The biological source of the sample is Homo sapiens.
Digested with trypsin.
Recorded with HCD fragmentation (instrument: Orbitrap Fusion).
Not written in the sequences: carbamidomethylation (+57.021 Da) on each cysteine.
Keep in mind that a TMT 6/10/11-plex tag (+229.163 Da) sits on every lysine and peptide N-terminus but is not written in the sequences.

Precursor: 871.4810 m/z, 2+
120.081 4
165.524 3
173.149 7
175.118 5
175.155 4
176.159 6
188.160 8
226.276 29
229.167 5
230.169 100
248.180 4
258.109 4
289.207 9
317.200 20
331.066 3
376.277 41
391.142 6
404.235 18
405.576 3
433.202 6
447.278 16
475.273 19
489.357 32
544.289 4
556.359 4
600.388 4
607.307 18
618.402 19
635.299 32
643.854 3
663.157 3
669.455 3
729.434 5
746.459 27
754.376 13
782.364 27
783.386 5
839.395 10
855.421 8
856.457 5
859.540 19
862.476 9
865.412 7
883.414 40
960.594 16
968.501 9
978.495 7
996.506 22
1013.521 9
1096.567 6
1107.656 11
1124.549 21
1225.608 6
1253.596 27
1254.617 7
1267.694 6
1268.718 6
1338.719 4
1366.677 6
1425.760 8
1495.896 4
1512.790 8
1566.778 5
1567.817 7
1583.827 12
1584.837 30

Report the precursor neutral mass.
1740.947 Da, where the mass equals 2 times (m/z − 1.00728).

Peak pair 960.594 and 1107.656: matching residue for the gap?
Delta = 147.062; match: phenylalanine (F) (residue mass 147.068).

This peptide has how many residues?
The peptide has 11 residues.

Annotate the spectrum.
376.277 = y1 +K, 489.357 = y2 +L, 618.402 = y3 +E, 746.459 = y4 +Q, 859.540 = y5 +L, 960.594 = y6 +T, 1107.656 = y7 +F, 1267.694 = y8 +C, 1338.719 = y9 +A, 1425.760 = y10 +S, 317.200 = b1 +S, 404.235 = b2 +S, 475.273 = b3 +A, 635.299 = b4 +C, 782.364 = b5 +F, 883.414 = b6 +T, 996.506 = b7 +L, 1124.549 = b8 +Q, 1253.596 = b9 +E, 1366.677 = b10 +L, 600.388 = y3-H2O, 729.434 = y4-NH3, 865.412 = b6-H2O, 978.495 = b7-H2O, 289.207 = a1, 447.278 = a3, 607.307 = a4, 754.376 = a5, 855.421 = a6, 968.501 = a7, 1096.567 = a8, 1225.608 = a9, 862.476 = parent-H2O++, 258.109 = QE internal, 120.081 = imm. F, 230.169 = whole tag

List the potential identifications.
SSACFTLQELK (99%)

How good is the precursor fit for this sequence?
theoretical_mz=871.4816; error=-0.7 ppm.